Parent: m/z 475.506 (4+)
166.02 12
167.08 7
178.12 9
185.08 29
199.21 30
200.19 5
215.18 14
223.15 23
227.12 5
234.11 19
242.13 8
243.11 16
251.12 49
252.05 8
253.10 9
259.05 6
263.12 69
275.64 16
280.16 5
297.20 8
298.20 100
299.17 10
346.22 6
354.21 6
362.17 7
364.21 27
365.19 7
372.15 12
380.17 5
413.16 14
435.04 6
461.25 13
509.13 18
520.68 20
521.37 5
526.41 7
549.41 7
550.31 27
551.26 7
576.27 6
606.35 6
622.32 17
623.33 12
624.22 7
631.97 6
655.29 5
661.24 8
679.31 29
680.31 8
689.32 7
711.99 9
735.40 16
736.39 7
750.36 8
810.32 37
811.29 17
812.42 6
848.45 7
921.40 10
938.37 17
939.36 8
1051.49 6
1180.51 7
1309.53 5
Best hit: LLLHLEELQMEHDIR[+10.0083], probability 99%
Molecular formula: C77[13C]6H137N19[15N]4O25S | Theoretical neutral mass: 1897.9959 Da | Intensity explained: 47% | Protein match: Helicase MOV-10 (MOV10, Q9HCE1) | Location: 342-356 | Measured neutral mass: 1897.995 Da
Peak annotations: 298.20 is y2 | 810.32 is y6 | 199.21 is a2 | 185.08 is y1 | 679.31 is y5 | 550.31 is y4 | 520.68 is y12^3 | 938.37 is y7 | 811.29 is y6 isotope | 275.64 is y4^2 | 413.16 is y3 | 921.40 is y7-NH3 | 711.99 is y11^2 | 939.36 is y7 isotope | 680.31 is y5 isotope | 661.24 is y5-H2O | 1180.51 is y9 | 526.41 is y8^2 | 848.45 is b7 | 551.26 is y4 isotope | 1051.49 is y8 | 227.12 is b2 | 280.16 is y2-H2O | 1309.53 is y10 | 655.29 is y10^2

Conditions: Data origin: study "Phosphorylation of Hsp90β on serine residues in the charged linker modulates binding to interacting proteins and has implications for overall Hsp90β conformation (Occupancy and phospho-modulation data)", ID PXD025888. The sample material stems from Homo sapiens. Instrument | Orbitrap Fusion. Expect fragment mass errors of up to 0.5 m/z.